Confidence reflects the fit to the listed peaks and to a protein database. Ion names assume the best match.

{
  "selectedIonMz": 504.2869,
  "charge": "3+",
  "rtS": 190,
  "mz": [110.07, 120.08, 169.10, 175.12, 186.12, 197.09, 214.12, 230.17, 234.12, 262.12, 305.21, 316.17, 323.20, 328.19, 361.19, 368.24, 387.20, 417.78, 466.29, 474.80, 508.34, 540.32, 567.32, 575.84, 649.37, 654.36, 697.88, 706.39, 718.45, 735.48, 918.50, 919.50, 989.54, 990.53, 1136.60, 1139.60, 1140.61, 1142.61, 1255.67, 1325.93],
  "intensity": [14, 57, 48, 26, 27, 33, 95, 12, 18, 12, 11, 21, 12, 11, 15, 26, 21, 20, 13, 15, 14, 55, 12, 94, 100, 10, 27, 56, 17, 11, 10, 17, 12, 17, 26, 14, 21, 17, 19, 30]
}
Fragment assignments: y1 +R at 175.12; y4 +GK(+304.21)A at 735.48; y4++ at 368.24; y5++ +V at 417.78; y6++ +N at 474.80; y7++ +M at 540.32; y8++ +A at 575.84; y9++ +F at 649.37; y10++ +N at 706.39; b2 +VN at 214.12; b3 +F at 361.19; y4-NH3 at 718.45; y6-NH3++ at 466.29; y8-NH3++ at 567.32; y10-NH3++ at 697.88; b2-NH3 at 197.09; a2 at 186.12; int(NF-CO) at 234.12; int(NF) at 262.12; immonium F at 120.08; whole tag at 305.21
Peptide candidates:
1) VNFAMNVGK(+304.21)AR - 99%
PTMs: a TMTpro tag on K9; Molecular formula: C60[13C]7H112N18[15N]2O17S; Monoisotopic mass: 1509.8411 Da; Mass error: -1.4 ppm; Bonds covered: 8 of 10; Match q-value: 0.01; Source protein: Pyruvate kinase PKM (PKM, P14618); Position in protein: 490-500

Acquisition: The sample originates from Homo sapiens. The digestion used trypsin. MS instrument: Orbitrap Astral | fragmentation: HCD.